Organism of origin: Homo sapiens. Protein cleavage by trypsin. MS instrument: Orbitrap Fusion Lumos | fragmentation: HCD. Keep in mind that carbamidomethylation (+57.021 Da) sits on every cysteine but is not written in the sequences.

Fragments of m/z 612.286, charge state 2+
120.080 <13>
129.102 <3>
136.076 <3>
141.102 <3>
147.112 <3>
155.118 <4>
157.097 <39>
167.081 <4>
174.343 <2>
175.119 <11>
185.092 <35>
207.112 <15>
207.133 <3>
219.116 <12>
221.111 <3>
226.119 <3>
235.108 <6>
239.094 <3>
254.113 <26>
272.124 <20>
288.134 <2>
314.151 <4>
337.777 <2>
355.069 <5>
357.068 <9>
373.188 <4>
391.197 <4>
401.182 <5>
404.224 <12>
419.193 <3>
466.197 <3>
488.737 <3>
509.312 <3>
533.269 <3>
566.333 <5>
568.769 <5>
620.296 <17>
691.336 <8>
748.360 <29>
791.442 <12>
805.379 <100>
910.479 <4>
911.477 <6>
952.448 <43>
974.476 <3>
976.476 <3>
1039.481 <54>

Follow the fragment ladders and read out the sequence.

A neutral mass of 1222.557 Da follows from the precursor at m/z 612.286 with charge 2+.

y-ion ladder, read starting at the C-terminus, from H2O plus a proton (19.018):
y1 175.119: +156.101 = R
y? 404.224: +229.105 = perhaps Q + T (order unknown)
y? 533.269: +129.045 = E
y? 620.296: +87.027 = S
y? 691.336: +71.040 = A
y? 748.360: +57.024 = G
y? 805.379: +57.019 = G
y? 952.448: +147.069 = F
y? 1039.481: +87.033 = S
Intact peptide (MH+) less the final y ion: 184.08 = perhaps P + S (order unknown)

b series (read from the N-terminus; start 1.007, a proton):
b2 185.092: +184.085 = perhaps P + S (order unknown)
b3 272.124: +87.032 = S
b4 419.193: +147.069 = F

Reading, N- to C-terminus: <gap 184.085>SFGGASE<gap 229.105>R (unresolved stretches are given as masses).

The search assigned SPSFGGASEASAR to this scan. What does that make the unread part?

- SP: calculated 184.085, observed 184.085
- ASA: calculated 229.106, observed 229.105
Total: 1222.558 Da calculated, 1222.557 Da from the precursor.

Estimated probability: 99%
Fragment annotation:
- imm. F, 120.080
- a2, 157.097
- b2-H2O, 167.081
- y1, 175.119
- b2, 185.092
- internal SF-CO, 207.112
- internal SF, 235.108
- b3-H2O, 254.113
- b3, 272.124
- a4, 391.197
- b4-H2O, 401.182
- y4, 404.224
- b4, 419.193
- y5, 533.269
- y12^2, 568.769
- y6, 620.296
- y7, 691.336
- y8, 748.360
- y9, 805.379
- y10, 952.448
- y11, 1039.481